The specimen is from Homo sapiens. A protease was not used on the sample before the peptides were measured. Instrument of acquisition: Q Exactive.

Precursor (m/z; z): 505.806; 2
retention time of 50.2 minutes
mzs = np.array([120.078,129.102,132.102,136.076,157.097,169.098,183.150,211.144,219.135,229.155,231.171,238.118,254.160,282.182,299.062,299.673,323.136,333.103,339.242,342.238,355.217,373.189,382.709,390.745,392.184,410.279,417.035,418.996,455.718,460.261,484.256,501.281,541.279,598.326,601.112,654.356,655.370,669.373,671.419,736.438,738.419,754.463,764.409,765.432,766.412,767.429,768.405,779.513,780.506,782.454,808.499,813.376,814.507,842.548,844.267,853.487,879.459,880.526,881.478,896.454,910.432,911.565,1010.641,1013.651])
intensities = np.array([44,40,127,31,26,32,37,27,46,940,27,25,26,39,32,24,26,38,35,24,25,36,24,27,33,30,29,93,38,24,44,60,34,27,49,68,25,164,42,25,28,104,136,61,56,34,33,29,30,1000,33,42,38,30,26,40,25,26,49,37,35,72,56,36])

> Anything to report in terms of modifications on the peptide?
The answer is no.

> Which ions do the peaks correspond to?
132.102 y1 +L | 229.155 y2 +P | 342.238 y3 +L | 501.281 b4 | 299.673 b5++ +P | 669.373 b6 +A | 782.454 b7 +L | 211.144 y2-H2O | 355.217 b3-H2O | 484.256 b4-NH3 | 765.432 b7-NH3 | 754.463 a7 | 169.098 int(PA) | 282.182 int(PAL) | 373.189 int(PFQ) | 541.279 int(PFQPA)

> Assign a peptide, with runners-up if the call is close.
1. KPFQPALPL, 99%

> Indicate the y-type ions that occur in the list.
y1, y2 and y3.

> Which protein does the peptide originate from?
Germinal-center associated nuclear protein (MCM3AP, O60318), residues 1490 to 1498.